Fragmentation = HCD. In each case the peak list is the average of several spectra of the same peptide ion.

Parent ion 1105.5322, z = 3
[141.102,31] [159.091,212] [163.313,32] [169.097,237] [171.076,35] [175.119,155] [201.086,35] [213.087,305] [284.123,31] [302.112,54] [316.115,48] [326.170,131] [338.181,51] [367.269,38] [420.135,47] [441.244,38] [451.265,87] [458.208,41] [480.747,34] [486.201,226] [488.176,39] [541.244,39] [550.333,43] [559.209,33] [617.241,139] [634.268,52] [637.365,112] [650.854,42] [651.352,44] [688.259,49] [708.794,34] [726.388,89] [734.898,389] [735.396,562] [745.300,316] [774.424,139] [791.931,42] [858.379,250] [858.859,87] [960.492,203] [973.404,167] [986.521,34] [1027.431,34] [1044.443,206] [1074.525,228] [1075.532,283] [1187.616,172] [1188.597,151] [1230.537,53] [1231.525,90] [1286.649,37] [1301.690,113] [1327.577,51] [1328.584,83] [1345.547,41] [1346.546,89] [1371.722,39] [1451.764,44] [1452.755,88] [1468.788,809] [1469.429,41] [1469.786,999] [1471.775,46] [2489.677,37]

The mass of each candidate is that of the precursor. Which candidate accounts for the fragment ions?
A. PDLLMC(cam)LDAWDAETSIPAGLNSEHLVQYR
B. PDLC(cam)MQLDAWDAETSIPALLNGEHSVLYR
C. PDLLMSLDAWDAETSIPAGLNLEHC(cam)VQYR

B, peptide PDLC(cam)MQLDAWDAETSIPALLNGEHSVLYR.

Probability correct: 99%
Explained peaks:
| m/z | ion |
|---|---|
| 175.12 | y1 |
| 338.18 | y2 |
| 451.27 | y3 |
| 550.33 | y4 |
| 637.37 | y5 |
| 774.42 | y6 |
| 960.49 | y8 |
| 480.75 | y8(2+) |
| 1074.53 | y9 |
| 1187.62 | y10 |
| 650.85 | y11(2+) |
| 1371.72 | y12 |
| 1468.79 | y13 |
| 734.90 | y13(2+) |
| 213.09 | b2 |
| 326.17 | b3 |
| 486.20 | b4 |
| 617.24 | b5 |
| 745.30 | b6 |
| 858.38 | b7 |
| 973.40 | b8 |
| 1044.44 | b9 |
| 1230.54 | b10 |
| 1345.55 | b11 |
| 1451.76 | y13-17 |
| 726.39 | y13-17(2+) |
| 458.21 | a4 |
| 141.10 | int PA-28 |
| 169.10 | int PA |
| 201.09 | int AE |
| 302.11 | int WD |
| 316.12 | int DAE |
| 420.14 | int C(cam)MQ |
| 488.18 | int DAWD |
| 159.09 | imm W |
| 651.35 | y11(2+) M+1 |
| 735.40 | y13(2+) M+1 |
| 1075.53 | y9 M+1 |
| 1469.79 | y13 M+1 |